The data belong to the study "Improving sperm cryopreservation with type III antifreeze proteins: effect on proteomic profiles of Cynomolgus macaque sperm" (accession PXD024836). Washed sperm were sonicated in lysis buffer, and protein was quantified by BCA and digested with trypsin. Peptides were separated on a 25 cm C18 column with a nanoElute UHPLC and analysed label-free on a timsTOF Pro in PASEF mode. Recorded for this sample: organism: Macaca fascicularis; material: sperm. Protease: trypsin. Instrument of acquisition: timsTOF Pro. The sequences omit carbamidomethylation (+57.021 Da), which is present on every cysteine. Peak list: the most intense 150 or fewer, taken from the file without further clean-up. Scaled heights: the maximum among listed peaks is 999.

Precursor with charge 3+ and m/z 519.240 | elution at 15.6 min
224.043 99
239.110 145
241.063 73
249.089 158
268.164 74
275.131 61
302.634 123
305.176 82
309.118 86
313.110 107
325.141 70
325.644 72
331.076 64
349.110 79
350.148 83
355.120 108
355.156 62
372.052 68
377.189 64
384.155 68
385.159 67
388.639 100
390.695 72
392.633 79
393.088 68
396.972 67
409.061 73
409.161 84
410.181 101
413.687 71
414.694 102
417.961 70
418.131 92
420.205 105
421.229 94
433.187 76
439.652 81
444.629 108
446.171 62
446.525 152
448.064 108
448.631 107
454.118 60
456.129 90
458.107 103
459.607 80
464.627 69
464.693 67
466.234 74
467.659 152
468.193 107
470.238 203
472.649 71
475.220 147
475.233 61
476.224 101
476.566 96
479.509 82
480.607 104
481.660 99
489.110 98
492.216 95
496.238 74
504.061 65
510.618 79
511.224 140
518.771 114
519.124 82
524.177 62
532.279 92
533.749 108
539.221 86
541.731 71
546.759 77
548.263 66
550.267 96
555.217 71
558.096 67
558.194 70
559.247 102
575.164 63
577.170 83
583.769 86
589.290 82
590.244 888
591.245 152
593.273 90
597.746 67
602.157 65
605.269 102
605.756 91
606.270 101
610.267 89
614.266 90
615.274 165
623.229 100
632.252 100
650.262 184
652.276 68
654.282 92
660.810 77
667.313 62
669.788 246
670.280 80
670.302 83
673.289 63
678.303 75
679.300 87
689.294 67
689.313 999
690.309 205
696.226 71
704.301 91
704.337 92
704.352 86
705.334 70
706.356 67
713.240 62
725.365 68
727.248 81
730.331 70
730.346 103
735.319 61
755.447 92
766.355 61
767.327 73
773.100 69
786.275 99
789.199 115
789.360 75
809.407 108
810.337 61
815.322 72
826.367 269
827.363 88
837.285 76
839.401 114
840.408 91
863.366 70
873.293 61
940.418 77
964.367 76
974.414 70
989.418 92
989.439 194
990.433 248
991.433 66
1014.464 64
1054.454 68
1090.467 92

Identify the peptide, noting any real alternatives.
1. SIQHTYHVDANDR (99%)

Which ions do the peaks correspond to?
y6 689.313
y5 590.244
y7 826.367
y11-NH3++ 669.788
y8 989.439
y5 isotope 591.245
y4 475.220
b6 730.346
y10-H2O++ 605.269
b5-NH3 550.267
y9 1090.467
y10-NH3++ 605.756
y10++ 614.266
y7 isotope 827.363
y11++ 678.303
b4 466.234
y7++ 413.687

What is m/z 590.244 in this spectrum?
The signal at m/z 590.244 corresponds to y5, namely the last 5 residues (DANDR), charge 1+.